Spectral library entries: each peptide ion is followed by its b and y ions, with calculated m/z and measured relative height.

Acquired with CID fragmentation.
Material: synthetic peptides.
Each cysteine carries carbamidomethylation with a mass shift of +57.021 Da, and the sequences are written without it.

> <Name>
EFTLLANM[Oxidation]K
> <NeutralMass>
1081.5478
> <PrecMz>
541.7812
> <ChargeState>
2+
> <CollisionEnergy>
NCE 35
M/Z,Height,Annotation
277.118,34,b(2)
294.148,30,y(2)
353.202,15,y(6) 2+
378.166,35,b(3)
403.726,87,y(7) 2+
408.191,493,y(3)
477.260,1,y(8) 2+
479.228,999,y(4)
491.250,36,b(4)
592.312,469,y(5)
604.334,112,b(5)
675.371,132,b(6)
705.396,159,y(6)
789.414,6,b(7)
806.444,167,y(7)
936.450,21,b(8)
953.512,1,y(8)

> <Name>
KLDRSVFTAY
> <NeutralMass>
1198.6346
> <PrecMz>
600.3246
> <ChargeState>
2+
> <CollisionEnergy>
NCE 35
M/Z,Height,Annotation
182.081,53,y(1)
242.186,11,b(2)
253.118,78,y(2)
300.677,2,b(5) 2+
350.211,11,b(6) 2+
354.166,37,y(3)
357.213,38,b(3)
422.222,23,y(7) 2+
423.745,61,b(7) 2+
474.269,296,b(8) 2+
479.735,5,y(8) 2+
501.234,181,y(4)
509.788,999,b(9) 2+
513.314,41,b(4)
536.277,8,y(9) 2+
600.303,1,y(5)
600.346,1,b(5)
687.335,3,y(6)
699.415,150,b(6)
843.436,74,y(7)
846.483,218,b(7)
947.531,52,b(8)
958.463,80,y(8)
1018.568,68,b(9)
1071.547,95,y(9)

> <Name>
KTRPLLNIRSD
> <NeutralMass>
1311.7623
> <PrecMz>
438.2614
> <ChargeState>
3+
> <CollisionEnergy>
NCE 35
M/Z,Height,Annotation
134.045,9,y(1)
193.629,1,b(3) 2+
221.077,10,y(2)
230.150,1,b(2)
242.156,1,b(4) 2+
245.635,4,y(4) 2+
298.698,5,b(5) 2+
302.656,21,y(5) 2+
355.240,34,b(6) 2+
359.198,34,y(6) 2+
377.178,50,y(3)
386.251,5,b(3)
412.261,26,b(7) 2+
415.740,5,y(7) 2+
464.267,9,y(8) 2+
483.304,4,b(4)
490.262,65,y(4)
542.317,91,y(9) 2+
546.854,10,b(9) 2+
590.370,9,b(10) 2+
592.841,999,y(10) 2+
596.388,5,b(5)
604.305,154,y(5)
709.472,5,b(6)
717.389,14,y(6)
823.515,1,b(7)
830.473,1,y(7)
927.526,9,y(8)

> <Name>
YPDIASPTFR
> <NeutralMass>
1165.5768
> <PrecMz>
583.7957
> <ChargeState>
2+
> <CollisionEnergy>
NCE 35
M/Z,Height,Annotation
175.119,6,y(1)
261.123,71,b(2)
304.164,4,y(5) 2+
322.187,6,y(2)
376.150,221,b(3)
396.224,2,y(7) 2+
423.235,11,y(3)
453.738,7,y(8) 2+
489.234,216,b(4)
502.264,846,y(9) 2+
520.288,288,y(4)
560.271,143,b(5)
607.320,518,y(5)
647.304,45,b(6)
678.357,999,y(6)
744.356,3,b(7)
791.441,229,y(7)
845.404,4,b(8)
906.468,458,y(8)
992.472,10,b(9)
1003.521,50,y(9)

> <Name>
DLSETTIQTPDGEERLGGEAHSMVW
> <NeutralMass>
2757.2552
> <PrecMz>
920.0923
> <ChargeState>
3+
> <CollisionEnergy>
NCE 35
M/Z,Height,Annotation
304.166,18,y(2)
316.150,18,b(3)
330.152,4,y(5) 2+
430.192,4,y(7) 2+
435.206,4,y(3)
445.193,26,b(4)
487.213,4,y(9) 2+
522.238,19,y(4)
546.241,51,b(5)
621.806,17,y(11) 2+
647.288,57,b(6)
659.297,18,y(5)
686.327,35,y(12) 2+
730.334,31,y(6)
760.372,145,b(7)
779.359,137,y(14) 2+
836.873,89,y(15) 2+
836.887,89,b(15) 2+
859.377,20,y(7)
885.399,962,y(16) 2+
888.431,116,b(8)
893.429,64,b(16) 2+
935.923,699,y(17) 2+
950.450,8,b(18) 2+
973.420,55,y(9)
989.479,131,b(9)
999.952,999,y(18) 2+
1050.490,6,b(20) 2+
1056.494,677,y(19) 2+
1086.504,15,y(10)
1086.531,15,b(10)
1107.018,562,y(20) 2+
1119.019,13,b(21) 2+
1157.542,612,y(21) 2+
1162.536,14,b(22) 2+
1201.558,7,b(11)
1222.063,188,y(22) 2+
1228.056,115,b(23) 2+
1242.605,11,y(11)
1258.580,8,b(12)
1265.579,418,y(23) 2+
1277.590,627,b(24) 2+
1371.647,8,y(12)
1387.622,6,b(13)
1500.690,1,y(13)
1516.665,2,b(14)
1557.711,21,y(14)
1672.738,2,y(15)
1672.766,2,b(15)
1769.791,5,y(16)
1785.850,1,b(16)
1842.872,1,b(17)
1870.839,1,y(17)